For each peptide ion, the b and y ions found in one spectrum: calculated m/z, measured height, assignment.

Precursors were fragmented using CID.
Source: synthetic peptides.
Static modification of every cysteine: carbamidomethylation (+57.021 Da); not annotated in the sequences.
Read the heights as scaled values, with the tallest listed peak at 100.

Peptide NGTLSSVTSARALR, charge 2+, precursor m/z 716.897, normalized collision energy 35
273.119	12	b3
288.203	8	y2
359.240	28	y3
386.203	9	b4
387.733	9	y7²⁺
437.267	18	y8²⁺
473.235	13	b5
480.783	12	y9²⁺
515.341	30	y4
524.299	34	y10²⁺
560.267	11	b6
573.299	8	b12²⁺
580.841	34	y11²⁺
586.378	49	y5
631.365	34	y12²⁺
659.875	30	y13²⁺
673.410	49	y6
760.384	11	b8
774.458	20	y7
847.416	7	b9
873.526	17	y8
918.453	5	b10
960.559	16	y9
1047.591	27	y10
1074.554	20	b11
1145.591	16	b12
1160.675	12	y11
1258.675	100	b13
1261.722	2	y12
1318.744	1	y13

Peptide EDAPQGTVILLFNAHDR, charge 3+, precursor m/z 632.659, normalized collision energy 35
214.106	1	y3²⁺
245.077	3	b2
249.625	1	y4²⁺
290.146	1	y2
306.646	1	y5²⁺
316.114	2	b3
380.180	1	y6²⁺
413.167	1	b4
427.205	1	y3
436.722	2	y7²⁺
493.264	2	y8²⁺
498.242	1	y4
541.225	3	b5
549.806	6	y9²⁺
598.247	1	b6
599.341	19	y10²⁺
612.285	1	y5
649.864	9	y11²⁺
678.375	100	y12²⁺
699.294	1	b7
742.404	17	y13²⁺
759.353	1	y6
790.931	85	y14²⁺
803.915	1	b15²⁺
826.449	21	y15²⁺
861.428	1	b16²⁺
872.437	1	y7
883.963	5	y16²⁺
911.447	1	b9
985.521	1	y8
1024.531	1	b10
1137.615	1	b11
1355.743	1	y12

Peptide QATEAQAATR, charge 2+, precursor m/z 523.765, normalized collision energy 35
175.119	22	y1
200.103	24	b2
273.653	15	y5²⁺
276.167	33	y2
301.151	8	b3
347.204	40	y3
418.241	46	y4
424.217	40	y8²⁺
430.193	14	b4
459.736	16	y9²⁺
501.230	59	b5
546.299	37	y5
617.337	100	y6
629.289	29	b6
700.326	24	b7
746.379	34	y7
771.363	14	b8
847.427	10	y8
872.411	9	b9
918.464	17	y9

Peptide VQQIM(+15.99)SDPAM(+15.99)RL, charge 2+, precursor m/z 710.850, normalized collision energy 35
228.134	6	b2
288.203	4	y2
356.193	12	b3
403.197	1	y7²⁺
435.238	7	y3
469.277	9	b4
476.715	1	y8²⁺
506.276	2	y4
533.257	1	y9²⁺
597.286	32	y10²⁺
603.328	100	y5
616.312	14	b5
645.302	32	b11²⁺
661.316	10	y11²⁺
703.344	2	b6
718.355	6	y6
805.387	33	y7
818.371	50	b7
915.424	1	b8
952.423	36	y8
986.461	5	b9
1065.507	18	y9
1133.497	6	b10
1193.565	22	y10
1289.598	1	b11

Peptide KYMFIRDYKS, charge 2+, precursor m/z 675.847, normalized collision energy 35
234.145	1	y2
292.166	8	b2
342.183	1	b5²⁺
391.214	1	y6²⁺
397.208	11	y3
420.233	1	b6²⁺
423.206	2	b3
477.747	1	b7²⁺
512.235	1	y4
530.268	1	y8²⁺
559.279	4	b8²⁺
570.274	3	b4
611.800	18	y9²⁺
623.326	100	b9²⁺
668.336	4	y5
683.359	1	b5
781.420	5	y6
839.460	2	b6
928.489	9	y7
954.487	44	b7
1059.529	15	y8
1117.550	17	b8
1222.593	11	y9
1245.645	1	b9

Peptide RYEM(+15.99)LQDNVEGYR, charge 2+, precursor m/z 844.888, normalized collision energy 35
320.172	2	b2
338.182	1	y2
369.182	2	y6²⁺
395.204	23	y3
419.200	1	b6²⁺
449.214	11	b3
524.246	3	y4
547.267	1	y9²⁺
583.269	2	b9²⁺
596.250	5	b4
623.315	5	y5
647.790	1	b10²⁺
676.301	2	b11²⁺
685.306	1	y11²⁺
709.334	3	b5
737.358	100	y6
837.392	4	b6
852.385	3	y7
952.419	67	b7
980.443	1	y8
1066.462	3	b8
1093.527	3	y9
1165.531	7	b9
1240.563	9	y10
1294.573	23	b10
1351.595	1	b11
1369.605	1	y11
1514.658	5	b12
1532.669	4	y12